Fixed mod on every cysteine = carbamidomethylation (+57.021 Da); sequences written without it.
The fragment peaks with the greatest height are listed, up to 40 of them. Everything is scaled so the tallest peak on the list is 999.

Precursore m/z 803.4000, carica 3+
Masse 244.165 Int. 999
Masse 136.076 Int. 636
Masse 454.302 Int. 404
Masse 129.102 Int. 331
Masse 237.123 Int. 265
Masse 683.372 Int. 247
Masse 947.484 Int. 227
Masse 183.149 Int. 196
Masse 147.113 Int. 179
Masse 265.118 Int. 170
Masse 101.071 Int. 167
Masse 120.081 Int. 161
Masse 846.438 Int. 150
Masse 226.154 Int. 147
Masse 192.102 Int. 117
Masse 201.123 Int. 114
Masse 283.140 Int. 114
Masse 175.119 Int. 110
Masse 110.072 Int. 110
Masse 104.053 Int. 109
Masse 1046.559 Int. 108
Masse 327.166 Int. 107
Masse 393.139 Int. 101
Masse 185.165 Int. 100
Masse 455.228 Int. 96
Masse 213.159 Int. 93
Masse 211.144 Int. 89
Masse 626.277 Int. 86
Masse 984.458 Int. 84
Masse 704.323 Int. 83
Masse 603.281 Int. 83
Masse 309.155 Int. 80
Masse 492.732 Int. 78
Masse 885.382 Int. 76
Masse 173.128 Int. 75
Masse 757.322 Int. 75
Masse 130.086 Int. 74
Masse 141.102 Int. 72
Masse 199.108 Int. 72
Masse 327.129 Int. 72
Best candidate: YTPTQQGN[Deamidated]MQVLVTYGGDPIPK
ID confidence: 25%
Other candidates: YTPTQQGNMQ[Deamidated]VLVTYGGDPIPK, probability 25%; YTPTQQ[Deamidated]GNMQVLVTYGGDPIPK, probability 20%; YTPTQ[Deamidated]QGNMQVLVTYGGDPIPK, probability 15%
Positional isomers that this scan does not fully resolve.
Protein: Filamin-B (FLNB, O75369)
Observed mass: 2407.178 Da
Peak labels for the leading candidate: {"Imm-Q": 101.071, "Imm-M": 104.053, "y1-H2O": 129.102, "y1-NH3": 130.086, "Imm-Y": 136.076, "y1": 147.113, "VT-CO internal": 173.128, "PI-CO internal": 183.149, "VL-CO internal": 185.165, "TP internal": 199.108, "VT internal": 201.123, "PI internal": 211.144, "VL internal": 213.159, "y2-H2O": 226.154, "a2": 237.123, "y2": 244.165, "b2": 265.118, "PTQ-H2O internal": 309.155, "GGDP internal": 327.129, "PTQ internal": 327.166, "YGGD internal": 393.139, "y4": 454.302, "PTQQ internal": 455.228, "y7": 683.372, "y8": 846.438, "y9": 947.484, "y10": 1046.559}

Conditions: Source organism: Homo sapiens. Peptides were produced with trypsin as the protease. Fragmentation by HCD.